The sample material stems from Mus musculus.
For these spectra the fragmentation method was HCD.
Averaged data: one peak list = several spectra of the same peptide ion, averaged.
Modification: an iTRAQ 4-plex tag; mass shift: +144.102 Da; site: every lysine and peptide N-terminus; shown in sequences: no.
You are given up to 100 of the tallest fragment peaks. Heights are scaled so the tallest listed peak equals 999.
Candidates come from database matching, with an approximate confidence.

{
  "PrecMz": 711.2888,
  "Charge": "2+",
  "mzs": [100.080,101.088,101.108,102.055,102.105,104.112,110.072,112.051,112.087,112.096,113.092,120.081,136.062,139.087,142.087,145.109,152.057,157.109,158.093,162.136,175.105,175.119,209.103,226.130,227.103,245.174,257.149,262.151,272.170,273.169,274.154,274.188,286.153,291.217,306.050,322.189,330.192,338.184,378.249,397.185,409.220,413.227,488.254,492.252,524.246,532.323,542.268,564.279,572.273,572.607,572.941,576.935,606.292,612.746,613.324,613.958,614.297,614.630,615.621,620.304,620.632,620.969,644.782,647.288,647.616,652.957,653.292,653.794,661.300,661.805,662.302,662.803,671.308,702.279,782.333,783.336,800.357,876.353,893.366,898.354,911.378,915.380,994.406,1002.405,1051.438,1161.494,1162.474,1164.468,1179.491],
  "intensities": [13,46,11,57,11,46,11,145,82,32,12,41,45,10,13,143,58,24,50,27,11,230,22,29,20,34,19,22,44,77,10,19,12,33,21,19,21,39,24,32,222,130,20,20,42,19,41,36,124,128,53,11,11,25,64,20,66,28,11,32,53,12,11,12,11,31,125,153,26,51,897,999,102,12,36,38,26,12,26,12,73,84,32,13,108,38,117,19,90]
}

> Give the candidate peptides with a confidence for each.
QGT[Phospho]EEEDSFR [0.99]

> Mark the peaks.
* 662.803 = precursor-98^2 isotope
* 662.302 = precursor-98^2
* 175.119 = y1
* 409.220 = y3
* 145.109 = cleaved tag
* 413.227 = b3-98
* 653.292 = y5
* 1051.438 = y9-98
* 671.308 = b5-98
* 915.380 = b7-98
* 112.087 = R-17 immonium
* 273.169 = b1
* 911.378 = y7
* 102.055 = E immonium
* 158.093 = y1-17
* 524.246 = y4
* 542.268 = b4-98
* 120.081 = F immonium
* 782.333 = y6
* 245.174 = a1
* 994.406 = y8-98
* 893.366 = y7-18
* 800.357 = b6-98
* 157.109 = y1-18
* 330.192 = b2
* 322.189 = y2
* 702.279 = precursor-18^2
* 113.092 = R-17 immonium isotope

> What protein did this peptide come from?
Protein mono-ADP-ribosyltransferase PARP3 (Parp3, Q3ULW8), residues 19 to 28.

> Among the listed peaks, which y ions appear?
y1, y2, y3, y4, y5, y6 and y7.

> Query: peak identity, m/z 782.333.
m/z 782.333 is y6: the last 6 residues (EEDSFR), charge 1+.

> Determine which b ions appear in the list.
b1 and b2.